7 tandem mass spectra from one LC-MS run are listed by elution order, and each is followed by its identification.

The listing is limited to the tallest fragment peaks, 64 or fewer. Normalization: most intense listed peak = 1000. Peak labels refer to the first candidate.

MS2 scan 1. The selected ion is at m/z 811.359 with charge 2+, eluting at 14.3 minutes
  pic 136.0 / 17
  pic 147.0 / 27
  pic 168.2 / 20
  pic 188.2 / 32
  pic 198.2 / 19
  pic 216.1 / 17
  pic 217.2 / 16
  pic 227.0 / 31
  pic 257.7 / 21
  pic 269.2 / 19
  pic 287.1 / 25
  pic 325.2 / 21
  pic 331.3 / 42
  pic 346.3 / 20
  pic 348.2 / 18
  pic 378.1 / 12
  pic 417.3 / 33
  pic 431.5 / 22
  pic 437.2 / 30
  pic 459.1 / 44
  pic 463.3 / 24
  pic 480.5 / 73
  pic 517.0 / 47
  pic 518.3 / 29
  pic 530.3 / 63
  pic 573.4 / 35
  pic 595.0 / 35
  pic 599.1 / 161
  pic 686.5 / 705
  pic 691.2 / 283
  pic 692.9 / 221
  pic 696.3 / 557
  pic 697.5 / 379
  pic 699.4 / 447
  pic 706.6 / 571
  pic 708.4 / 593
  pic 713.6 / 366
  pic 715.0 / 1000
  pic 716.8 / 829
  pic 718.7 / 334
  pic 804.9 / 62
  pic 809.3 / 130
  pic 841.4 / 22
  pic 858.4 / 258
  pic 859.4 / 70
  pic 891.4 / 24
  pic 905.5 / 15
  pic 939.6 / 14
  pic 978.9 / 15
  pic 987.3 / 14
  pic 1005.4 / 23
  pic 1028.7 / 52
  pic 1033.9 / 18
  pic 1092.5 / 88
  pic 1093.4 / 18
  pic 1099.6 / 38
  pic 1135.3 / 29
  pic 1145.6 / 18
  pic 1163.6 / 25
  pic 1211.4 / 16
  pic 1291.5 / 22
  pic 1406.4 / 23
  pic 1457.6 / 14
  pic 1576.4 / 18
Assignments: 858.4 [y8]; 599.1 [b6-H2O]; 1092.5 [y10]; 859.4 [y8 M+1]; 530.3 [b5]; 459.1 [b4]; 331.3 [b3]; 573.4 [y11-H2O²⁺]; 417.3 [y4]; 188.2 [a2]; 518.3 [y5]; 147.0 [y1]; 1163.6 [y11]; 1406.4 [y13]; 1005.4 [y9]; 841.4 [y8-NH3]; 1291.5 [y12]; 346.3 [y3]; 1145.6 [y11-H2O]; 1093.4 [y10 M+1]; 216.1 [b2]; 1457.6 [b14-H2O]
Potential peptides:
#1 NTDQASM(ox)PENTAAQK, highly likely
Calculated monoisotopic mass: 1620.7050 Da

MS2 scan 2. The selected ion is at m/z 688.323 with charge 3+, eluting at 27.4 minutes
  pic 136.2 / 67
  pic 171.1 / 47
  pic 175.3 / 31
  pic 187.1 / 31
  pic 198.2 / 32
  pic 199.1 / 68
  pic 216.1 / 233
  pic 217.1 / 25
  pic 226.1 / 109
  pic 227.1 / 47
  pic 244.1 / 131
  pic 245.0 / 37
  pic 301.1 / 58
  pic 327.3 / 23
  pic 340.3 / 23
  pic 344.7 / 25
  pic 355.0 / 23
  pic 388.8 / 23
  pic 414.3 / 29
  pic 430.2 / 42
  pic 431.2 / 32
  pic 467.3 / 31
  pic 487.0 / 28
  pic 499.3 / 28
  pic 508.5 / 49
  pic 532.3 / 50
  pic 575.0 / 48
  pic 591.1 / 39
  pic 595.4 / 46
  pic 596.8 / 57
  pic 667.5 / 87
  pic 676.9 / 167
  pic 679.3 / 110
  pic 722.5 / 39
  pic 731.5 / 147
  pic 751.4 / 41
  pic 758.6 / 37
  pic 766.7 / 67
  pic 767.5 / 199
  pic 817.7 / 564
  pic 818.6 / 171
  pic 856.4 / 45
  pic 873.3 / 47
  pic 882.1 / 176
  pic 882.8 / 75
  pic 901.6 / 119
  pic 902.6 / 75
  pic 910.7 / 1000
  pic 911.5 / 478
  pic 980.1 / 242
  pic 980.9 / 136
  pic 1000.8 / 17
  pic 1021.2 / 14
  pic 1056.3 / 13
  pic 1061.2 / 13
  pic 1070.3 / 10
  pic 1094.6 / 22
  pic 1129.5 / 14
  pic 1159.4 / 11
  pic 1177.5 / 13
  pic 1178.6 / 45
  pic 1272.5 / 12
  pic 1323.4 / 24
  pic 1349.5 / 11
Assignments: 910.7 [y16²⁺]; 817.7 [y14²⁺]; 216.1 [a2 or y3²⁺]; 882.1 [y15²⁺]; 731.5 [y12²⁺]; 244.1 [b2]; 901.6 [y16-H2O²⁺]; 679.3 [y5]; 226.1 [b2-H2O]; 667.5 [y11²⁺]; 301.1 [b3]; 532.3 [y4]; 430.2 [b4]; 175.3 [y1]; 414.3 [y3-NH3]; 340.3 [y5²⁺]; 1177.5 [y10]
Potential peptides:
#1 NEGETAQRPDNTAFTQQR, almost certain
Calculated monoisotopic mass: 2061.9464 Da

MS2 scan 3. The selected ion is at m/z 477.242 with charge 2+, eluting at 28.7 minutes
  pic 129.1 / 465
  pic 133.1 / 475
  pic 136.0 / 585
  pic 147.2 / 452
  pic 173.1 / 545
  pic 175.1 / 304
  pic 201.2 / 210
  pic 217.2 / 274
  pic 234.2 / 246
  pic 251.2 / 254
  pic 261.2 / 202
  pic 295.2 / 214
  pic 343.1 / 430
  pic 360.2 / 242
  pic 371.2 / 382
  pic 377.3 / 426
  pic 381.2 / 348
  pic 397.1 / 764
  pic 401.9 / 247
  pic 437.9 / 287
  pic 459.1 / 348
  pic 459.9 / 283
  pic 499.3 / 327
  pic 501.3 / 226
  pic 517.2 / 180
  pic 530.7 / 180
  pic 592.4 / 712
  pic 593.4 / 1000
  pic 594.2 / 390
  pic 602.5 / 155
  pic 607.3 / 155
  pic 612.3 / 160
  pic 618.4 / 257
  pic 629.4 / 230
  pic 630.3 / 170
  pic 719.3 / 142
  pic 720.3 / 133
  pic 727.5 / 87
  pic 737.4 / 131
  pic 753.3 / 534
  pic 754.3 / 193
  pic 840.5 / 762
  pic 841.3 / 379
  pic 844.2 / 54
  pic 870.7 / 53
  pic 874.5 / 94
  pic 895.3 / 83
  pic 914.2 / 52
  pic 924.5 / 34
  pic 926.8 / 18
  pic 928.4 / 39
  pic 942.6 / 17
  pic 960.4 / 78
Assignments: 593.4 [y5]; 840.5 [y7]; 136.0 [imm(Y)]; 173.1 [a2]; 753.3 [y6]; 147.2 [y1]; 377.3 [y6²⁺]; 594.2 [y5 M+1]; 841.3 [y7 M+1]; 217.2 [y2-NH3]; 234.2 [y2]; 201.2 [b2]; 754.3 [y6 M+1]
Potential peptides:
#1 LSC(cam)PVYSK, almost certain
Calculated monoisotopic mass: 952.4688 Da

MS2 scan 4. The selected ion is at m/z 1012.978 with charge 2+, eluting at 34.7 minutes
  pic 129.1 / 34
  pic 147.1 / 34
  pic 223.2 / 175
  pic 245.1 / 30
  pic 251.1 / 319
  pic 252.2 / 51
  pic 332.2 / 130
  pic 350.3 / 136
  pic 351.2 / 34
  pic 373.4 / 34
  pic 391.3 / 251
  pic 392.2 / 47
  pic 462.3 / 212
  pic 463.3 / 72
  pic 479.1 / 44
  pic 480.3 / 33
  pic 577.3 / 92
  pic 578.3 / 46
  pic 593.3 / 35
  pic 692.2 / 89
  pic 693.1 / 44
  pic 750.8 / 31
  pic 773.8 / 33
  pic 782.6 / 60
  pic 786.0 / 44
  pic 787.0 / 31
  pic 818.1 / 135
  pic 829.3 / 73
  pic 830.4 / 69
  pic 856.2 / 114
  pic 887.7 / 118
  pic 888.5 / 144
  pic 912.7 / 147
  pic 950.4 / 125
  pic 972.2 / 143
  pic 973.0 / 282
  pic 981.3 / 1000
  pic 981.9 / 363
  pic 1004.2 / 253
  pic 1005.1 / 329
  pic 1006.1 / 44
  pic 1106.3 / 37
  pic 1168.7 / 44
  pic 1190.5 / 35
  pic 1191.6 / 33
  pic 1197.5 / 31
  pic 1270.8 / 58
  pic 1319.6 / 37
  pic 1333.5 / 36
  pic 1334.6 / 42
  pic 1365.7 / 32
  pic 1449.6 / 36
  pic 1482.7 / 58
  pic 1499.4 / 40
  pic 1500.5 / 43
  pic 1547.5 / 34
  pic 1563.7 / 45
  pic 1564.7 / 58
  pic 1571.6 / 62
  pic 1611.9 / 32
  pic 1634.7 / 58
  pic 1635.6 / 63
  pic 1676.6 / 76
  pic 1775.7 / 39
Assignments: 251.1 [b2]; 1004.2 [p-H2O²⁺]; 391.3 [y3]; 462.3 [y4]; 223.2 [a2]; 350.3 [b3]; 818.1 [b14²⁺ or b7-NH3]; 332.2 [b3-H2O]; 950.4 [b8]; 887.7 [y15²⁺]; 577.3 [y5]; 692.2 [y6]; 829.3 [y7]; 463.3 [y4 M+1]; 1635.6 [b14 M+1]; 1634.7 [b14]; 392.2 [y3 M+1]; 578.3 [y5 M+1]; 1563.7 [b13]; 693.1 [y6 M+1]; 479.1 [b4]; 1333.5 [b11]; 593.3 [b5]; 1190.5 [y10]; 351.2 [b3 M+1]; 147.1 [y1]; 129.1 [y1-H2O]; 1191.6 [y10 M+1]
Potential peptides:
#1 HLVENNKDM(ox)VHDDAPFK, almost certain
Calculated monoisotopic mass: 2023.9422 Da

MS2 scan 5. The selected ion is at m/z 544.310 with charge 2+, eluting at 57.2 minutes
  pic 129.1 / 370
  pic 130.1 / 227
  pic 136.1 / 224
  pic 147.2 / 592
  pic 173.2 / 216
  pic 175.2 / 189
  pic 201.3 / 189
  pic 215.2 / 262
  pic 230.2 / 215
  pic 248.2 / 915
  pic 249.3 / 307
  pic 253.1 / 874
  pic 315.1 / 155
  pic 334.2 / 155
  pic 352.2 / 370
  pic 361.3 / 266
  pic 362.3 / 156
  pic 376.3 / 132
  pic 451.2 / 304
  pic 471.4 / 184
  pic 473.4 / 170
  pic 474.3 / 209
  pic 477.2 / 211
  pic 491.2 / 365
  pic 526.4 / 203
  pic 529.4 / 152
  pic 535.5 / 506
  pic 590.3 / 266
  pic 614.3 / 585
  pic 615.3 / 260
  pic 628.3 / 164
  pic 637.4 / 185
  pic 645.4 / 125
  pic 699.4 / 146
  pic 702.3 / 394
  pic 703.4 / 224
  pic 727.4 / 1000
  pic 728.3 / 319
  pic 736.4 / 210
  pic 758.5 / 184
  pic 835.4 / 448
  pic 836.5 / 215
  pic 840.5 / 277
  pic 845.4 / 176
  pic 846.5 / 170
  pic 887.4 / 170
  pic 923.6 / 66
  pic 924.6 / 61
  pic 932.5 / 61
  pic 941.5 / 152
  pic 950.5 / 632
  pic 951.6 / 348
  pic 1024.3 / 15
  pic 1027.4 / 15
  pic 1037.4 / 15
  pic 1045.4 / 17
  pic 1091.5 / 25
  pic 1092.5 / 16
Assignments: 727.4 [b6]; 248.2 [y2]; 253.1 [b2]; 950.5 [y8]; 147.2 [y1]; 614.3 [b5]; 535.5 [p-H2O²⁺]; 835.4 [y7]; 352.2 [b3]; 129.1 [y1-H2O]; 951.6 [y8 M+1]; 728.3 [b6 M+1]; 451.2 [b4]; 840.5 [b7]; 361.3 [y3]; 615.3 [b5 M+1]; 136.1 [imm(Y)]; 836.5 [y7 M+1]; 230.2 [y2-H2O]; 736.4 [y6]; 474.3 [y4]; 637.4 [y5]; 471.4 [b8²⁺]; 334.2 [b3-H2O]; 941.5 [b8]; 923.6 [b8-H2O]; 932.5 [y8-H2O]
Potential peptides:
#1 HDVVYLITK, almost certain
Calculated monoisotopic mass: 1086.6073 Da

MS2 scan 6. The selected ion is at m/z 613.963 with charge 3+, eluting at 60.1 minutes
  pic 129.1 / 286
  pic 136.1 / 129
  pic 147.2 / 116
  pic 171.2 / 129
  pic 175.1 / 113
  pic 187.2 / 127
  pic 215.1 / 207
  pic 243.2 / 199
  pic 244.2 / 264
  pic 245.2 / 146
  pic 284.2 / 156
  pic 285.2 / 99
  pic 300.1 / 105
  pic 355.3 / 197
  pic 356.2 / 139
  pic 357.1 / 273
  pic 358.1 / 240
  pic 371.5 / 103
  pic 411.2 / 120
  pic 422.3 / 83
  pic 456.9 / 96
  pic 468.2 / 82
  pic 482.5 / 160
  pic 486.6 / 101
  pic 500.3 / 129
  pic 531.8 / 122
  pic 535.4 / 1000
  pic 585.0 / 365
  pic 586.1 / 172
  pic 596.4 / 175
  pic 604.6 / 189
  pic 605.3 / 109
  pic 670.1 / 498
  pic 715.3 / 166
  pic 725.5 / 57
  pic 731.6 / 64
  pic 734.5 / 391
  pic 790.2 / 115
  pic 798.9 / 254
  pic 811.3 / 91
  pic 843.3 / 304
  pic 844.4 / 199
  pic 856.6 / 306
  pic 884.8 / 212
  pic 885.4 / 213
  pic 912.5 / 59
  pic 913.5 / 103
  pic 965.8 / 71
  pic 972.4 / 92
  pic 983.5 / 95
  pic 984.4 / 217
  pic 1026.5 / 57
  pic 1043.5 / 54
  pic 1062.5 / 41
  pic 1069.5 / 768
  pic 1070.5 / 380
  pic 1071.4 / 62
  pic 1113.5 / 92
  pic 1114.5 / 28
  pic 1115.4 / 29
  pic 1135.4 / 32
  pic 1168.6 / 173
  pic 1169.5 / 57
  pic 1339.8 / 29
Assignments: 535.4 [y8²⁺]; 1069.5 [y8]; 670.1 [y11²⁺]; 734.5 [y12²⁺]; 1070.5 [y8 M+1]; 585.0 [y9²⁺]; 856.6 [y14²⁺]; 843.3 [y6]; 129.1 [b2]; 244.2 [b3]; 798.9 [y13²⁺]; 884.8 [y15²⁺]; 844.4 [y6 M+1]; 1168.6 [y9]; 715.3 [y5]; 136.1 [imm(Y)]; 175.1 [y1]; 972.4 [y7]; 725.5 [y12-H2O²⁺]; 1169.5 [y9 M+1]
Potential peptides:
#1 AGDEEGIVPEKEYTFR, almost certain
Calculated monoisotopic mass: 1838.8687 Da

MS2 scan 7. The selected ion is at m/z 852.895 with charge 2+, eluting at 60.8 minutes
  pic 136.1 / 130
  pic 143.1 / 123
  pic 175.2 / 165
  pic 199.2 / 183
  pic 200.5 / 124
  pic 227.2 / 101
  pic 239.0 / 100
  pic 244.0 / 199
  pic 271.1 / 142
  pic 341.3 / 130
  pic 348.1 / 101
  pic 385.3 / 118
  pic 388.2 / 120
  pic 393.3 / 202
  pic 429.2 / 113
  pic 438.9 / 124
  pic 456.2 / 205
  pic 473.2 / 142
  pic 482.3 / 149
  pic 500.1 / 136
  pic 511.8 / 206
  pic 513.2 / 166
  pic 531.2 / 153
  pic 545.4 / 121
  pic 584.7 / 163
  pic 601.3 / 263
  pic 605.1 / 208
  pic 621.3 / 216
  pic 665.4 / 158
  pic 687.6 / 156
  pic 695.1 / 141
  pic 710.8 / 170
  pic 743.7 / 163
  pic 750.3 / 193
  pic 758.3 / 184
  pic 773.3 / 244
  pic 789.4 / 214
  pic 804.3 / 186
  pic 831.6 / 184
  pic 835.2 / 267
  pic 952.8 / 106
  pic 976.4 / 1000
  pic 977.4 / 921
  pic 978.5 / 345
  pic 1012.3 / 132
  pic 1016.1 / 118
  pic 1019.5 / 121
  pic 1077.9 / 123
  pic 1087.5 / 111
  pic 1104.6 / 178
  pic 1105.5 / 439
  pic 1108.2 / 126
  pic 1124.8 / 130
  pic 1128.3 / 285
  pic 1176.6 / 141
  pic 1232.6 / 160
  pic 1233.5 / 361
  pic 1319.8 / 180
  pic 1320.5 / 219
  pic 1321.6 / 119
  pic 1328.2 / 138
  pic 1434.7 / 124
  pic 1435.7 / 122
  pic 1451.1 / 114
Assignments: 976.4 [y8]; 601.3 [b7]; 621.3 [y5]; 456.2 [b5-NH3]; 393.3 [y3]; 750.3 [y6]; 1319.8 [y12]; 1104.6 [y9]; 513.2 [b6-NH3]; 175.2 [y1]; 1232.6 [y11]; 271.1 [b3]; 473.2 [b5]; 1434.7 [y13]; 143.1 [b2]; 1435.7 [y13 M+1]
Potential peptides:
#1 AAQDSGAQPEELDAFR, almost certain
Calculated monoisotopic mass: 1703.7751 Da

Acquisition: The origin of the sample is Danio rerio. Embryos dissociated with collagenase I; exosomes isolated from supernatant by ultracentrifugation; GFP-trap enrichment; nanoLC C18 100 min gradient on Orbitrap Fusion, HCD with ion trap MS2. Sample details: material: extracellular vesicles. The peptides come from proteins digested with trypsin. MS/MS on LTQ Orbitrap, fragmentation by HCD. Expect fragment mass errors of up to 0.5 m/z.